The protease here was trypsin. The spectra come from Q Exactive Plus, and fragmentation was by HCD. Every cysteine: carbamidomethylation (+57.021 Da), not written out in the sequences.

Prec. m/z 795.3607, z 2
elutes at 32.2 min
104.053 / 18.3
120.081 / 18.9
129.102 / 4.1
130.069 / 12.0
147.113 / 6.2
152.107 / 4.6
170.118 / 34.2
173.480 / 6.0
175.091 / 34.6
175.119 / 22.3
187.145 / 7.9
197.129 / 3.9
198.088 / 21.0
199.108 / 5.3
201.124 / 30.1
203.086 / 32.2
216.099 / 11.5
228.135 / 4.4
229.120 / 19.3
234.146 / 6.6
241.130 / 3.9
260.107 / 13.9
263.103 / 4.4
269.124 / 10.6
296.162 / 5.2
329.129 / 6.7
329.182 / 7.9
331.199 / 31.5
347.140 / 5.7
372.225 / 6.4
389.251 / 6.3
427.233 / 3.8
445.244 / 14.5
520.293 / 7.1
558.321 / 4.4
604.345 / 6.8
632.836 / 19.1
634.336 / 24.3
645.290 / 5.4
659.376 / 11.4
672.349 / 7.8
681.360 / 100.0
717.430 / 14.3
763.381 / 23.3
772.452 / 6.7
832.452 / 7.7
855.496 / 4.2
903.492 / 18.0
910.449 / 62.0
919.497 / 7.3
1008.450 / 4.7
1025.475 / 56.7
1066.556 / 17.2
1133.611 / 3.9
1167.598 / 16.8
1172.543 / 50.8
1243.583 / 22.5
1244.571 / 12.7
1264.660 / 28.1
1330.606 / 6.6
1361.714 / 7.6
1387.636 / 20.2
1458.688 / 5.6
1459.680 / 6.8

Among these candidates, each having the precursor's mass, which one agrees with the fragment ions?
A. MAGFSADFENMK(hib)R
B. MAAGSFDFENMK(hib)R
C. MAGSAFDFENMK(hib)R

C, i.e. MAGSAFDFENMK(hib)R.

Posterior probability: 0.90
Assignments: y1 (175.119) | y2 (389.251) | y3 (520.293) | y4 (634.336) | y5 (763.381) | y6 (910.449) | y7 (1025.475) | y8 (1172.543) | y9 (1243.583) | y10 (1330.606) | y11 (1387.636) | b2 (203.086) | b3 (260.107) | b4 (347.140) | y2-NH3 (372.225) | y7-NH3 (1008.450) | b4-H2O (329.129) | a2 (175.091) | internal AGS-H2O (198.088) | internal AGS (216.099) | internal FD (263.103) | imm. M (104.053) | imm. F (120.081)